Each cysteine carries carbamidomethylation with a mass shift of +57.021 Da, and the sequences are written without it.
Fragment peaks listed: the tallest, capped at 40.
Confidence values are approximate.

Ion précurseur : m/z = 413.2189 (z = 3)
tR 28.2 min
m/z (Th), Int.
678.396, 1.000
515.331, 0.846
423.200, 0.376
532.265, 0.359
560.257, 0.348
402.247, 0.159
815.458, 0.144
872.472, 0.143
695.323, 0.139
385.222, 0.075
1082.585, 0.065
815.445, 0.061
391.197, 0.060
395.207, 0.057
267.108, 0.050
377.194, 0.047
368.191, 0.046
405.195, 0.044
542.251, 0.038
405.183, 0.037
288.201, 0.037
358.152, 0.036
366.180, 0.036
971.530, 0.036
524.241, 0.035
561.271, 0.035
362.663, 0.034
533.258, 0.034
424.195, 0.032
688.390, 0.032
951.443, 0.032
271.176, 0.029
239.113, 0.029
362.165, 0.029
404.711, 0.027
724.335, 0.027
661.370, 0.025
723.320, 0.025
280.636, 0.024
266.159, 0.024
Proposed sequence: HEVGHYLNLR
Est. probability: 0.99
Mods: none; Molecular formula: C55H84N18O15; Monoisotopic mass: 1236.6364 Da; Error: -1.2 ppm; Share of listed intensity explained: 89%; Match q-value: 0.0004; Cleavage: one end was not made by the enzyme; Residues whose order the peaks leave open: H1-E2
Fragment annotation: a2 at 239.113; b2 at 267.108; y2-NH3 at 271.176; b5 2+ at 280.636; y2 at 288.201; GHY internal at 358.152; b6 2+ at 362.165; b3 at 366.180; y3-NH3 at 385.222; YLN internal at 391.197; a4 at 395.207; y3 at 402.247; b4-H2O at 405.183; b4 at 423.200; y4 at 515.331; b9 2+ at 532.265; b5-H2O at 542.251; b5 at 560.257; y5-NH3 at 661.370; y5 at 678.396; a6 at 695.323; b6 at 723.320; y6 at 815.458; y7 at 872.472; y8 at 971.530; y9-H2O at 1082.585

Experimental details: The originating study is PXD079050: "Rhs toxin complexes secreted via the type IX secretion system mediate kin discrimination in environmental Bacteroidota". The sample is from Chryseobacterium nematophagum. Sample details: material: culture supernatant (secreted proteins); genotype: wild type; time: overnight culture; extract: TCA precipitation. Proteolysis: trypsin. Spectra were acquired on timsTOF HT.